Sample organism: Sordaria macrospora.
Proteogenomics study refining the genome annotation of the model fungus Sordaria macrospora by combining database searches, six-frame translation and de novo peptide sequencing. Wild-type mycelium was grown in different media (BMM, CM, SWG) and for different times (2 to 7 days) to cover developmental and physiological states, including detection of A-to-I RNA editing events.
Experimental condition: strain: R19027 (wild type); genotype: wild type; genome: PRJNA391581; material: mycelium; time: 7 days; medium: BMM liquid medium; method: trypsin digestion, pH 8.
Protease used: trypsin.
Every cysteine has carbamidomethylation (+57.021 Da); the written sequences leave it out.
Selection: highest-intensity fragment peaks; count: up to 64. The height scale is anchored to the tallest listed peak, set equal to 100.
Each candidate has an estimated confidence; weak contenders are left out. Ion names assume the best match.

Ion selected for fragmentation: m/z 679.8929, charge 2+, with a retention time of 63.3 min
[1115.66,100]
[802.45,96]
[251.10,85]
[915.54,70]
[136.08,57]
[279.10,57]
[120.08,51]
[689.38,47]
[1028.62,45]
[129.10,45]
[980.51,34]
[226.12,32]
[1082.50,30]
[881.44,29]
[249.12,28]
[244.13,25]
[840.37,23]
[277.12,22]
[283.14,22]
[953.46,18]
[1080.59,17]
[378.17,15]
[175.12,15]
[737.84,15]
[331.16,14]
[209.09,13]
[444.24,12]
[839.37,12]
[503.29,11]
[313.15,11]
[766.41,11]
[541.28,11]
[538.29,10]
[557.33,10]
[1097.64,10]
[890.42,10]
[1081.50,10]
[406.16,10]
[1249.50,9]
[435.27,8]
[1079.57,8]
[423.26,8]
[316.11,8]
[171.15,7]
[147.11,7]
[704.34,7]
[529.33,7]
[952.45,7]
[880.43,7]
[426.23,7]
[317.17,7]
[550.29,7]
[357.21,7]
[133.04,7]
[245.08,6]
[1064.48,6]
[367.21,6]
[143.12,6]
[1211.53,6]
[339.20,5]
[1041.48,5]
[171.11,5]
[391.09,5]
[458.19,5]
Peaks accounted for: 1115.66 y9 | 802.45 y6 | 915.54 y7 | 689.38 y5 | 1028.62 y8 | 226.12 b2-H2O | 244.13 b2 | 175.12 y1 | 331.16 b3 | 444.24 b4 | 503.29 y4 | 313.15 b3-H2O | 557.33 b5 | 1097.64 y9-H2O | 529.33 a5 | 426.23 b4-H2O
Potential peptides: {"DKSLIIWNLTR": "99%"}
Mods: none
Elemental formula: C62H103N17O17
Mass error: -0.4 ppm
Cleavages seen: 7 of 10
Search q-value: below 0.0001
Species: Sordaria macrospora
Measured neutral mass: 1357.771 Da